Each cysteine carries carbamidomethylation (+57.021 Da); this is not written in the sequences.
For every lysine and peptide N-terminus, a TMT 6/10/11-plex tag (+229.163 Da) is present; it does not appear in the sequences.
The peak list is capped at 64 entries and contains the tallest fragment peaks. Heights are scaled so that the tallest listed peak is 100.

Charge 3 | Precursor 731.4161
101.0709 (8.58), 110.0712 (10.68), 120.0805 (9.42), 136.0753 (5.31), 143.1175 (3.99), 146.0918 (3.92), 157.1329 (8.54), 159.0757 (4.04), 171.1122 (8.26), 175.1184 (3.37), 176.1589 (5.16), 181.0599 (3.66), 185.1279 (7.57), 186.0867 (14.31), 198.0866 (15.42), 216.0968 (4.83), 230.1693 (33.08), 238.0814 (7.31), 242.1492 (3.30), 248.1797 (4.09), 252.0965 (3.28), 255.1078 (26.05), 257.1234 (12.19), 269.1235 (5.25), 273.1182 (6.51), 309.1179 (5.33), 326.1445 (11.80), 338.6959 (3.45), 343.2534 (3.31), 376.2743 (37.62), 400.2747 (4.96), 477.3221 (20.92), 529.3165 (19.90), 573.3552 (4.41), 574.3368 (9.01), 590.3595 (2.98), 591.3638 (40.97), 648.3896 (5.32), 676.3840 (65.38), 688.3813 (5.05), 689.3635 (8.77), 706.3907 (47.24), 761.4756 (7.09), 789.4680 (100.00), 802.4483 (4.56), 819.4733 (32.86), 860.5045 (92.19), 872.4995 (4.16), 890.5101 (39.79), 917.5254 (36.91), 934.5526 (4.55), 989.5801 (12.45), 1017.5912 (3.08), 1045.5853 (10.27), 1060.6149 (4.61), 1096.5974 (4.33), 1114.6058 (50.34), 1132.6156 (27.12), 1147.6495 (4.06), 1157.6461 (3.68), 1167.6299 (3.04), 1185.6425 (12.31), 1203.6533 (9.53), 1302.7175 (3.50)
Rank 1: GIEFLAGQSAVALDNTK [99%]
PTMs: only the fixed ones; Formula: C92[13C]8H164N22[15N]2O30; Calculated mass: 2191.2254 Da; Mass error: +0.5 ppm; Share of listed intensity explained: 89%; Bonds covered: 15 of 16; Organism: Nematostella vectensis
Ions assigned:
101.0709 (8.58) "imm(Q)", 110.0712 (10.68) "unassigned", 120.0805 (9.42) "imm(F)", 136.0753 (5.31) "unassigned", 143.1175 (3.99) "internal AV-CO", 146.0918 (3.92) "unassigned", 157.1329 (8.54) "internal LA-CO", 159.0757 (4.04) "internal SA", 171.1122 (8.26) "internal AV", 175.1184 (3.37) "unassigned", 176.1589 (5.16) "unassigned", 181.0599 (3.66) "unassigned", 185.1279 (7.57) "internal LA", 186.0867 (14.31) "internal GQ", 198.0866 (15.42) "internal QS-H2O", 216.0968 (4.83) "internal QS", 230.1693 (33.08) "intact tag", 238.0814 (7.31) "unassigned", 242.1492 (3.30) "internal LAG", 248.1797 (4.09) "unassigned", 252.0965 (3.28) "unassigned", 255.1078 (26.05) "internal GQS-H2O", 257.1234 (12.19) "internal AGQ", 269.1235 (5.25) "unassigned", 273.1182 (6.51) "internal GQS", 309.1179 (5.33) "unassigned", 326.1445 (11.80) "unassigned", 338.6959 (3.45) "unassigned", 343.2534 (3.31) "unassigned", 376.2743 (37.62) "y1", 400.2747 (4.96) "b2", 477.3221 (20.92) "y2", 529.3165 (19.90) "b3", 573.3552 (4.41) "y3-H2O", 574.3368 (9.01) "unassigned", 590.3595 (2.98) "unassigned", 591.3638 (40.97) "y3", 648.3896 (5.32) "a4", 676.3840 (65.38) "b4", 688.3813 (5.05) "y4-H2O", 689.3635 (8.77) "y4-NH3", 706.3907 (47.24) "y4", 761.4756 (7.09) "a5", 789.4680 (100.00) "b5", 802.4483 (4.56) "y5-NH3", 819.4733 (32.86) "y5", 860.5045 (92.19) "b6", 872.4995 (4.16) "y6-H2O", 890.5101 (39.79) "y6", 917.5254 (36.91) "b7", 934.5526 (4.55) "unassigned", 989.5801 (12.45) "y7", 1017.5912 (3.08) "a8", 1045.5853 (10.27) "b8", 1060.6149 (4.61) "y8", 1096.5974 (4.33) "unassigned", 1114.6058 (50.34) "b9-H2O", 1132.6156 (27.12) "b9", 1147.6495 (4.06) "y9", 1157.6461 (3.68) "unassigned", 1167.6299 (3.04) "unassigned", 1185.6425 (12.31) "b10-H2O", 1203.6533 (9.53) "b10", 1302.7175 (3.50) "b11"

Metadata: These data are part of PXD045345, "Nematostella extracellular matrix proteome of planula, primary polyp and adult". Origin (species): Nematostella vectensis. Conditions of this sample: material: decellularized mesoglea (extracellular matrix). The proteins were cleaved with trypsin. Spectra were acquired on Q Exactive.